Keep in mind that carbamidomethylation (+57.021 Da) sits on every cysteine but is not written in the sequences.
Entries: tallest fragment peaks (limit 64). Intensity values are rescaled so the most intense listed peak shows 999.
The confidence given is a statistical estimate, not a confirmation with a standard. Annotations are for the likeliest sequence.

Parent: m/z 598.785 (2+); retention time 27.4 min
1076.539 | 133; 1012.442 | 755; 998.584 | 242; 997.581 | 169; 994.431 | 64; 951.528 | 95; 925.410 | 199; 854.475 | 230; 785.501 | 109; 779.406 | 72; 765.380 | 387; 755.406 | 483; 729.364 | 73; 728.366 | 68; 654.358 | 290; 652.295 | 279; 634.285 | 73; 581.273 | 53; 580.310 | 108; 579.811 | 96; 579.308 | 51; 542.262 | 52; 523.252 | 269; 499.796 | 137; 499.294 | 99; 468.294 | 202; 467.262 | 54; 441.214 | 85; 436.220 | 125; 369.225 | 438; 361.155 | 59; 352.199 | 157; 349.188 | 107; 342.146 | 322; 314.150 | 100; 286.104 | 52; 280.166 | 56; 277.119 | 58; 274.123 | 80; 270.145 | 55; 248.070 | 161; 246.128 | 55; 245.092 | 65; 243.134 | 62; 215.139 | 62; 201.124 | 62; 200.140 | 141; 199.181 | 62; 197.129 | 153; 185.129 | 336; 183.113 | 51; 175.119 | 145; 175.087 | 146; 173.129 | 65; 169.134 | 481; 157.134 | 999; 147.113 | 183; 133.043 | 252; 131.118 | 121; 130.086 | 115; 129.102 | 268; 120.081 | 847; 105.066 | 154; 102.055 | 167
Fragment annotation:
147.113  y(1)+
349.188  y(2)+
436.220  y(3)+
523.252  y(4)+
652.295  y(5)+
765.380  y(6)+
925.410  y(7)+
1012.442  y(8)+
185.129  b(2)+
129.102  y(1)-H2O+
130.086  y(1)-NH3+
634.285  y(5)-H2O+
994.431  y(8)-H2O+
157.134  a(2)+
361.155  int. LSC
102.055  imm. E
133.043  imm. C(cam)
Potential peptides:
1. ALSCLESSW(ox)K (90%)
Chemical formula: C51H81N13O18S
Monoisotopic mass: 1195.5543 Da
Matched intensity: 40%
Backbone bonds with an ion: 8 of 9

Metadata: Organism of origin: Mus musculus. The protease here was trypsin. Dissociation method: HCD.